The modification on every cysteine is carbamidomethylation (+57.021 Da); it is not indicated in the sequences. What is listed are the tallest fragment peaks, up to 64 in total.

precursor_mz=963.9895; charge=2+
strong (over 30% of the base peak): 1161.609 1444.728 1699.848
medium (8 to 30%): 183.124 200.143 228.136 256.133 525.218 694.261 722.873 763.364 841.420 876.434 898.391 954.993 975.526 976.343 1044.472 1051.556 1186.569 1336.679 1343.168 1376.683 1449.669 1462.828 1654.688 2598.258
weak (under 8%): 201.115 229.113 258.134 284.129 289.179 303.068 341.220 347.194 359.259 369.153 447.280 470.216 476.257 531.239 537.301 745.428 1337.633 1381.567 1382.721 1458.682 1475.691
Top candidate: QVPGTPWWVITNTNTGR (90%)
Formula: C87H131N25O25; Monoisotopic mass: 1925.9748 Da; Precursor mass error: -5.4 ppm; Explained intensity: 54%; Bond coverage: 6 of 16; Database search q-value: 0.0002; Stretches of unproven order: Q1-V2, P3-T5, P6-W7, T11-R17
Assignments:
* 763.364 = y7
* 876.434 = y8
* 975.526 = y9
* 1161.609 = y10
* 1444.728 = y12
* 722.873 = y12^2
* 1699.848 = y15
* 228.136 = b2
* 1051.556 = b9
* 531.239 = y5-17
* 841.420 = y15-18^2
* 200.143 = a2
* 954.993 = parent-18^2
* 256.133 = internal-PGT
* 470.216 = internal-PWW

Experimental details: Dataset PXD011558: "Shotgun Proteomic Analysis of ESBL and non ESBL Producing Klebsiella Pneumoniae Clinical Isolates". Sample from Klebsiella pneumoniae subsp. pneumoniae KP5-1. Proteins were cut into peptides with trypsin. The data come from TripleTOF 5600.